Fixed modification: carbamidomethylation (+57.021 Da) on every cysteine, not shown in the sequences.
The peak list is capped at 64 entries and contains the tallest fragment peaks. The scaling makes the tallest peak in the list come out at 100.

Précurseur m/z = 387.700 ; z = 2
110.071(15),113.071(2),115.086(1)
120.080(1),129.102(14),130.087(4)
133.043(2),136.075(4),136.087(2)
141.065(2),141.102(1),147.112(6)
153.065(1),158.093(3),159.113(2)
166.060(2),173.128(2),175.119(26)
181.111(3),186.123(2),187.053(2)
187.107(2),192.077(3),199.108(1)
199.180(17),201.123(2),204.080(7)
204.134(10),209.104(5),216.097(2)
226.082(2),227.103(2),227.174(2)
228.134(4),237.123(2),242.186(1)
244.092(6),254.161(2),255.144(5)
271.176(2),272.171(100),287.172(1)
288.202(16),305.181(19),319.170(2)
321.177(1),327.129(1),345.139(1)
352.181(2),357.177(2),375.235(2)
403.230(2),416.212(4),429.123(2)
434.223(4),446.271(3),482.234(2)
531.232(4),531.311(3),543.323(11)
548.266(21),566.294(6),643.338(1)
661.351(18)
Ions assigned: 175.119 (y1 +R) | 288.202 (y2 +I) | 375.235 (y3 +S) | 446.271 (y4 +A) | 543.323 (y5 +P) | 158.093 (y1-NH3) | 271.176 (y2-NH3) | 133.043 (a1) | 204.080 (a2) | 173.128 (int. SI-CO) | 201.123 (int. SI)
Candidate peptides:
1. CAPASIR: 98%
Molecular formula: C31H55N11O10S; Monoisotopic mass: 773.3854 Da; Precursor neutral mass: 773.385 Da

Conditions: The enzyme used for digestion was trypsin. Measurements were performed with Orbitrap Fusion Lumos as the instrument.